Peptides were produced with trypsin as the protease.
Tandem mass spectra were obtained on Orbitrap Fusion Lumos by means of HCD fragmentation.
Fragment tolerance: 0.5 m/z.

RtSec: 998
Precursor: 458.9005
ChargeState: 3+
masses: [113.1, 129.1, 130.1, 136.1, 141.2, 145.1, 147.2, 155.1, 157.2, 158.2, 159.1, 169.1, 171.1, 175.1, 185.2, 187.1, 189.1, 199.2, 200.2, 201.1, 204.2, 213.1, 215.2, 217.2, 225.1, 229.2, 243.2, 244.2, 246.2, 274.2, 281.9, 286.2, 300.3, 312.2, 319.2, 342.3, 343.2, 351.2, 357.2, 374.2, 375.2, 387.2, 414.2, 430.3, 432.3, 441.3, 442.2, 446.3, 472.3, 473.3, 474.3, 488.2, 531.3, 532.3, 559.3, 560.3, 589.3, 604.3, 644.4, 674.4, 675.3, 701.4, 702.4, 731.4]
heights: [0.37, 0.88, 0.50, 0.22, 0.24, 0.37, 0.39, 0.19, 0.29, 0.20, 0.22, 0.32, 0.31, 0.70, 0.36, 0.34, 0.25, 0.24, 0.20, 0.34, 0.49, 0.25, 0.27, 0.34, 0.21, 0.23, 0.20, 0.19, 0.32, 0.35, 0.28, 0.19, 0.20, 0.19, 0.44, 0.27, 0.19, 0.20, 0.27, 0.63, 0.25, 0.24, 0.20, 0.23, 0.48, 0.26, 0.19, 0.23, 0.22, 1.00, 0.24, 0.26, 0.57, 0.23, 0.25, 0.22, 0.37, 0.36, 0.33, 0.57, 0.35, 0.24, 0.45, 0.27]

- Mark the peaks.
  175.1 y1 +R
374.2 y3 +AQ
473.3 y4 +V
604.3 y5 +M
701.4 y6 +P
351.2 y6²⁺
357.2 b3 +KVE
488.2 b4 +M
559.3 b5 +A
674.4 b6 +D
157.2 y1-H2O
474.3 y4 13C

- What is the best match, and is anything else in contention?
  KVEMADPMVAQR (confidence 0.99)

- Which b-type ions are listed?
  b3, b4, b5 and b6.